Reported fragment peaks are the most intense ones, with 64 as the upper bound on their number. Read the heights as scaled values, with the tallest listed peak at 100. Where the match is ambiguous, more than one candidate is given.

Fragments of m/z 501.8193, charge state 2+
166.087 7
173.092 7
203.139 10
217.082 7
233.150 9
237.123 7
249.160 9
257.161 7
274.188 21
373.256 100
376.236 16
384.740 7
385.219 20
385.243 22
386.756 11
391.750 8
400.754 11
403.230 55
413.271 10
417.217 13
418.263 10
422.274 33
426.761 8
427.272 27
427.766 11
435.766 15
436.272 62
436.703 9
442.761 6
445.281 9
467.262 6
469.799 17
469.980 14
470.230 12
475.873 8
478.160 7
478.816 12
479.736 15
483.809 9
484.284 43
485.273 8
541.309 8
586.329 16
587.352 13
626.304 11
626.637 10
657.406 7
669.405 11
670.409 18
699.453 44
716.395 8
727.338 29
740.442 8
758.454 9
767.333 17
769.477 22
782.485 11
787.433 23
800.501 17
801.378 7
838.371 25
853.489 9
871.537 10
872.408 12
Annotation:
203.139,y2
391.750,b7-H2O++
400.754,b7++
427.272,b8-H2O++
436.272,b8++
699.453,b6
782.485,b7-H2O
800.501,b7
871.537,b8
Top candidate: KRISTITAL (90%)
Mass error: +0.7 ppm
Protein's organism: Homo sapiens
Observed mass: 1001.624 Da
Residues whose order the peaks leave open: K1-I6

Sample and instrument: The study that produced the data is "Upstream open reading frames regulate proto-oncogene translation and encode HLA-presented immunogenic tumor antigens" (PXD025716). Source organism: Homo sapiens. Protease treatment was omitted before the peptides were measured. Fragmentation technique: CID.